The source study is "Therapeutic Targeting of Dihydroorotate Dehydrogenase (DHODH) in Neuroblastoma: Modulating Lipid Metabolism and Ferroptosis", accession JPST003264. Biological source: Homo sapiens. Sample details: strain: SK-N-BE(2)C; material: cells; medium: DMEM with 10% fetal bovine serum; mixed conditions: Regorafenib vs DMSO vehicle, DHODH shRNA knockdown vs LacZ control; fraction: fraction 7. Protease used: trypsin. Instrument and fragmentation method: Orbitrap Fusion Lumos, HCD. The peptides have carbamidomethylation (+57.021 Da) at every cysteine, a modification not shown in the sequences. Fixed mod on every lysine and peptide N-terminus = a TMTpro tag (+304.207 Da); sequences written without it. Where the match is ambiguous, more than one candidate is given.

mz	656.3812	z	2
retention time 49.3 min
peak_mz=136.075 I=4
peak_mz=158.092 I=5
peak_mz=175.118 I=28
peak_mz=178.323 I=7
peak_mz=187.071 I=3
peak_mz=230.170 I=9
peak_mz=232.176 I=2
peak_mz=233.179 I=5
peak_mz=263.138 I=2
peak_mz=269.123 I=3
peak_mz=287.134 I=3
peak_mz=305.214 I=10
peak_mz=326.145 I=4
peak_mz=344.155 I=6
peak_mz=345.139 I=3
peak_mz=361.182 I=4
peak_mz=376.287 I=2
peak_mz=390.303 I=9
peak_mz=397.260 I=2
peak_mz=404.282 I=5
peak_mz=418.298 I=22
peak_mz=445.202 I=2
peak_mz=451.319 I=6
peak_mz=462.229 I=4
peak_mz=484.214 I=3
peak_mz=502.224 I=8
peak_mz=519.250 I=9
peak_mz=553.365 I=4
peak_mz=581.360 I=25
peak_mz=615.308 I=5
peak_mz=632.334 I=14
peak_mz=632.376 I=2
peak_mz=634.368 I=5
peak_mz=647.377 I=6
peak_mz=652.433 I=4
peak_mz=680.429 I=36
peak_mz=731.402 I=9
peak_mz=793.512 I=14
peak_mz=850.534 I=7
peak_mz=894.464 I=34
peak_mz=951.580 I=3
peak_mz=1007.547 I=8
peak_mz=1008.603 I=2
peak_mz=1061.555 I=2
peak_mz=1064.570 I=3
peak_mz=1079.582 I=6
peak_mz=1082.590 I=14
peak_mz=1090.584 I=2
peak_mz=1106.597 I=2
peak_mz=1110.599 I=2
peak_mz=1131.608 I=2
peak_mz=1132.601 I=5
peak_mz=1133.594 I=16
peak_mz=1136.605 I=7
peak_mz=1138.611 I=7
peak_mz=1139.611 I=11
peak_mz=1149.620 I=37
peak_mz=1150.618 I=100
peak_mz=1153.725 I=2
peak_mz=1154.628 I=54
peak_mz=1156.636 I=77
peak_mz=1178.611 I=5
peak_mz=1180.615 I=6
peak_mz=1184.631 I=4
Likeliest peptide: LYVIGTGER (0.99)
Modified residues: only the fixed ones; Calculated monoisotopic mass: 1310.7519 Da; Precursor mass error: -3.1 ppm; Bonds covered: 8 of 8; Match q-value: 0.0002; Protein: NudC domain-containing protein 1 (NUDCD1, Q96RS6); Location: 136-144; Organism: Homo sapiens; Observed mass: 1310.748 Da
Assignments: 136.08 -> immonium Y | 158.09 -> y1-17 | 175.12 -> y1 | 287.13 -> y2-17 | 305.21 -> intact tag | 344.16 -> y3-17 | 345.14 -> GTGE internal | 361.18 -> y3 | 390.30 -> a1 | 418.30 -> b1 | 445.20 -> y4-17 | 462.23 -> y4 | 502.22 -> y5-17 | 519.25 -> y5 | 553.37 -> a2 | 581.36 -> b2 | 615.31 -> y6-17 | 632.33 -> y6 | 647.38 -> precursor-18(2+) | 652.43 -> a3 | 680.43 -> b3 | 731.40 -> y7 | 793.51 -> b4 | 850.53 -> b5 | 894.46 -> y8 | 951.58 -> b6 | 1008.60 -> b7